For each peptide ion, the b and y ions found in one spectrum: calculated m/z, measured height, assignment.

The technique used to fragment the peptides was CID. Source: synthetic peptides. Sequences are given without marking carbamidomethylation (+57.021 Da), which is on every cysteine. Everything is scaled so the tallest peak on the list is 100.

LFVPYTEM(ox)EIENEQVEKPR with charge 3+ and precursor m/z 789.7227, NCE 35
> 261.1598 8 <b2>
> 360.2282 5 <b3>
> 874.4120 2 <y14++>
> 955.9437 2 <y15++>
> 1004.4700 100 <y16++>
> 1054.0043 16 <y17++>

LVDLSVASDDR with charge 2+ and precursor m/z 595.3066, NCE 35
> 175.1190 2 <y1>
> 213.1598 13 <b2>
> 282.1246 4 <y5++>
> 290.1459 14 <y2>
> 328.1867 31 <b3>
> 405.1729 19 <y3>
> 431.7169 2 <y8++>
> 441.2708 20 <b4>
> 489.2303 4 <y9++>
> 492.2049 64 <y4>
> 528.3028 27 <b5>
> 538.7646 3 <y10++>
> 563.2420 100 <y5>
> 627.3712 26 <b6>
> 662.3104 57 <y6>
> 698.4083 21 <b7>
> 749.3424 93 <y7>
> 785.4404 8 <b8>
> 862.4265 19 <y8>
> 900.4673 7 <b9>
> 977.4534 87 <y9>
> 1015.4942 2 <b10>
> 1076.5219 1 <y10>

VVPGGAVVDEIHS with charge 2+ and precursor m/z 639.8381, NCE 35
> 540.7697 100 <y11++>
> 587.3168 1 <b12++>
> 699.3308 2 <y6>
> 1080.5320 4 <y11>

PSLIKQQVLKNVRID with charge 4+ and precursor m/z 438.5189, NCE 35
> 185.0921 3 <b2>
> 298.1761 3 <b3>
> 308.6743 2 <y5++>
> 372.7218 3 <y6++>
> 398.2398 3 <b7++>
> 403.2299 7 <y3>
> 411.2602 10 <b4>
> 417.2591 1 <b11+++>
> 429.2638 2 <y7++>
> 447.7740 5 <b8++>
> 478.7980 3 <y8++>
> 485.2998 15 <y12+++>
> 502.2984 12 <y4>
> 504.3160 1 <b9++>
> 522.9945 46 <y13+++>
> 539.3552 2 <b5>
> 540.0103 3 <b14+++>
> 542.8273 5 <y9++>
> 552.0052 100 <y14+++>
> 568.3635 6 <b10++>
> 606.8566 7 <y10++>
> 616.3413 13 <y5>
> 670.9041 6 <y11++>
> 727.4461 5 <y12++>
> 744.4363 2 <y6>
> 894.5407 1 <b8>
> 1007.6248 2 <b9>

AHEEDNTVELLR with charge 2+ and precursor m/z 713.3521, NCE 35
> 209.1033 11 <b2>
> 288.2030 6 <y2>
> 338.1459 15 <b3>
> 401.2871 9 <y3>
> 448.6909 2 <b8++>
> 467.1885 6 <b4>
> 513.2122 1 <b9++>
> 530.3297 13 <y4>
> 569.7542 2 <b10++>
> 582.2155 13 <b5>
> 626.2962 3 <b11++>
> 629.3981 8 <y5>
> 677.8335 34 <y11++>
> 696.2584 100 <b6>
> 730.4457 9 <y6>
> 797.3060 4 <b7>
> 844.4887 19 <y7>
> 896.3745 7 <b8>
> 959.5156 20 <y8>
> 1025.4170 7 <b9>
> 1088.5582 35 <y9>
> 1138.5011 7 <b10>
> 1217.6008 80 <y10>
> 1251.5852 12 <b11>

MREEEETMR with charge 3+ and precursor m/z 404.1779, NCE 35
> 175.1190 22 <y1>
> 204.1072 5 <y3++>
> 268.6285 8 <y4++>
> 273.6207 8 <b4++>
> 288.1489 5 <b2>
> 306.1594 15 <y2>
> 333.1498 19 <y5++>
> 338.1420 31 <b5++>
> 397.6711 100 <y6++>
> 407.2071 2 <y3>
> 417.1915 5 <b3>
> 453.1871 8 <b7++>
> 462.1924 1 <y7++>
> 518.7073 30 <b8++>
> 536.2497 26 <y4>
> 540.2429 14 <y8++>
> 546.2341 14 <b4>
> 665.2923 3 <y5>
> 675.2767 11 <b5>
> 804.3193 3 <b6>

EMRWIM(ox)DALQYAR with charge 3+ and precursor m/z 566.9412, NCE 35
> 175.1190 3 <y1>
> 246.1561 9 <y2>
> 261.0904 1 <b2>
> 269.1426 7 <y4++>
> 325.6847 15 <y5++>
> 358.6811 1 <b5++>
> 361.2032 3 <y6++>
> 409.2194 53 <y3>
> 417.1915 3 <b3>
> 418.7167 4 <y7++>
> 432.1988 7 <b6++>
> 489.7122 2 <b7++>
> 492.2344 11 <y8++>
> 525.2308 41 <b8++>
> 537.2780 100 <y4>
> 548.7764 22 <y9++>
> 581.7728 24 <b9++>
> 603.2708 4 <b4>
> 641.8161 2 <y10++>
> 645.8021 13 <b10++>
> 650.3621 69 <y5>
> 716.3549 5 <b5>
> 719.8666 6 <y11++>
> 721.3992 6 <y6>
> 727.3338 8 <b11++>
> 762.8524 3 <b12++>
> 785.3868 3 <y12++>
> 836.4261 18 <y7>
> 863.3903 2 <b6>
> 978.4172 2 <b7>
> 983.4615 2 <y8>
> 1049.4543 6 <b8>
> 1162.5383 1 <b9>

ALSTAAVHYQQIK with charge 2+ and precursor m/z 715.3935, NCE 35
> 260.1969 4 <y2>
> 272.1605 1 <b3>
> 388.2554 5 <y3>
> 408.7218 6 <y6++>
> 444.2453 4 <b5>
> 458.2560 1 <y7++>
> 493.7745 5 <y8++>
> 515.2824 9 <b6>
> 516.3140 11 <y4>
> 521.7695 1 <b10++>
> 529.2931 10 <y9++>
> 579.8170 24 <y10++>
> 585.7988 5 <b11++>
> 614.3508 21 <b7>
> 623.3329 67 <y11++>
> 642.3408 3 <b12++>
> 679.3774 54 <y5>
> 751.4097 21 <b8>
> 816.4363 100 <y6>
> 914.4730 14 <b9>
> 915.5047 55 <y7>
> 986.5418 59 <y8>
> 1042.5316 15 <b10>
> 1057.5789 20 <y9>
> 1158.6266 7 <y10>
> 1170.5902 16 <b11>
> 1245.6586 12 <y11>
> 1283.6743 21 <b12>

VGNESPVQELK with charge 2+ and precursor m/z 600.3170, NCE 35
> 260.1969 9 <y2>
> 271.1401 7 <b3>
> 357.2133 1 <y6++>
> 389.2395 9 <y3>
> 400.1827 23 <b4>
> 465.2505 1 <y8++>
> 487.2147 16 <b5>
> 517.2980 12 <y4>
> 522.2720 25 <y9++>
> 550.7828 11 <y10++>
> 584.2675 1 <b6>
> 616.3665 3 <y5>
> 683.3359 6 <b7>
> 713.4192 100 <y6>
> 800.4512 100 <y7>
> 811.3945 5 <b8>
> 929.4938 17 <y8>
> 940.4371 9 <b9>
> 1043.5367 4 <y9>
> 1053.5211 11 <b10>
> 1100.5582 8 <y10>

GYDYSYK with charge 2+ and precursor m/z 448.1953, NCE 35
> 221.0921 22 <b2>
> 310.1761 2 <y2>
> 336.1190 11 <b3>
> 397.2082 5 <y3>
> 419.6845 4 <y6++>
> 499.1823 2 <b4>
> 560.2715 18 <y4>
> 586.2144 1 <b5>
> 675.2985 100 <y5>
> 749.2777 1 <b6>

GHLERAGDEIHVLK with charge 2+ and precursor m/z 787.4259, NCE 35
> 260.1969 3 <y2>
> 308.1717 2 <b3>
> 359.2653 5 <y3>
> 437.2143 3 <b4>
> 483.2254 1 <b9++>
> 496.3242 7 <y4>
> 539.7675 4 <b10++>
> 569.3224 2 <y10++>
> 593.3154 5 <b5>
> 608.2969 99 <b11++>
> 609.4083 10 <y5>
> 657.8311 100 <b12++>
> 664.3525 2 <b6>
> 690.3857 5 <y12++>
> 714.3731 60 <b13++>
> 721.3740 3 <b7>
> 738.4509 28 <y6>
> 758.9152 2 <y13++>
> 836.4009 45 <b8>
> 910.4993 2 <y8>
> 965.4435 18 <b9>
> 981.5364 3 <y9>
> 1078.5276 31 <b10>
> 1137.6375 5 <y10>
> 1215.5865 13 <b11>
> 1266.6801 1 <y11>
> 1314.6549 11 <b12>